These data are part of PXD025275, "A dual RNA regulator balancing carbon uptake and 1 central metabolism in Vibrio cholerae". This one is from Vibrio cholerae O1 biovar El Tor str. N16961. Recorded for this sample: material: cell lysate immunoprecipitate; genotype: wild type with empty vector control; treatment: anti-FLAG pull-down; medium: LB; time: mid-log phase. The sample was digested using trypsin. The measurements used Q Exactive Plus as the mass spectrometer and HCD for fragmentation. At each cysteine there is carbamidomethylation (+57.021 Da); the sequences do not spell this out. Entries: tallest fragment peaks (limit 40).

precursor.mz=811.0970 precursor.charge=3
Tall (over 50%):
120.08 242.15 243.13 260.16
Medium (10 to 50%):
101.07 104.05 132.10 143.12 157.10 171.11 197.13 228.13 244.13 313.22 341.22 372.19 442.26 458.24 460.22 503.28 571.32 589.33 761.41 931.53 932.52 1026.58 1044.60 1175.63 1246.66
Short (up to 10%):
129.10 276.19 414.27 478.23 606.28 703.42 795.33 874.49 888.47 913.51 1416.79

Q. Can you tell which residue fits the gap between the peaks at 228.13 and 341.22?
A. It works out to 113.09, which fits leucine or isoleucine (L/I) (residue mass 113.08).

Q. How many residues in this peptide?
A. Residues: 24.

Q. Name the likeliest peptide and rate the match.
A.
1. GLGITFITAGLMALGFMSFSGVQL, 0.99

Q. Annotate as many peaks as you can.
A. 101.07 = Imm-Q | 104.05 = Imm-M | 120.08 = Imm-F | 129.10 = internal GV-CO | 132.10 = y1 | 143.12 = a2 | 157.10 = internal GV | 171.11 = b2 | 228.13 = b3 | 242.15 = y2-H2O | 243.13 = y2-NH3 | 260.16 = y2 | 313.22 = a4 | 341.22 = b4 | 372.19 = internal SGVQ | 414.27 = a5 | 442.26 = b5 | 503.28 = y5 | 571.32 = b6-H2O | 589.33 = b6 | 874.49 = b9 | 913.51 = b10-H2O | 931.53 = b10 | 1026.58 = b11-H2O | 1044.60 = b11 | 1175.63 = b12 | 1416.79 = b15